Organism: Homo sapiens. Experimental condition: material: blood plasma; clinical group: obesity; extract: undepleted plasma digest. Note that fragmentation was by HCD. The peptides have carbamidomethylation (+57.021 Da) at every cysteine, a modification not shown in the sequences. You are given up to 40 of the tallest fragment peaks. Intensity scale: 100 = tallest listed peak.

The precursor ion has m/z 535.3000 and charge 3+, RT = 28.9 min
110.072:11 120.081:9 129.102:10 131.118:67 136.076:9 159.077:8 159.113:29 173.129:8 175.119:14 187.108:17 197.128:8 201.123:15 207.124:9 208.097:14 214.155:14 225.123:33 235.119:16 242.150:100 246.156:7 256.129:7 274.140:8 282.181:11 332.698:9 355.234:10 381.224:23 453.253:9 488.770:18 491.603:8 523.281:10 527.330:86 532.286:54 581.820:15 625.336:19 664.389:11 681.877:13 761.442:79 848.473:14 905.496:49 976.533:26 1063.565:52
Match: LQLSVSAGSPHPAIAR - high
PTMs: none
Bond coverage: 12 of 15
Order not fixed by the main ion series: L1-Q2, P12-I14
Peak labels:
110.072  imm(H)
159.077  internal-SA
159.113  internal-SV-CO
173.129  internal-LS-CO
175.119  y1
187.108  internal-SV
201.123  internal-LS
207.124  internal-PH-CO
214.155  a2
225.123  b2-NH3
235.119  internal-PH
242.150  b2
246.156  y2
256.129  internal-SVS-H2O
274.140  internal-SVS
282.181  internal-PAI
332.698  y6^2
355.234  b3
381.224  y7^2
453.253  y9^2
488.770  y10^2
523.281  y11-H2O^2
527.330  y5
532.286  y11^2
581.820  y12^2
625.336  y13^2
664.389  y6
681.877  y14^2
761.442  y7
848.473  y8
905.496  y9
976.533  y10
1063.565  y11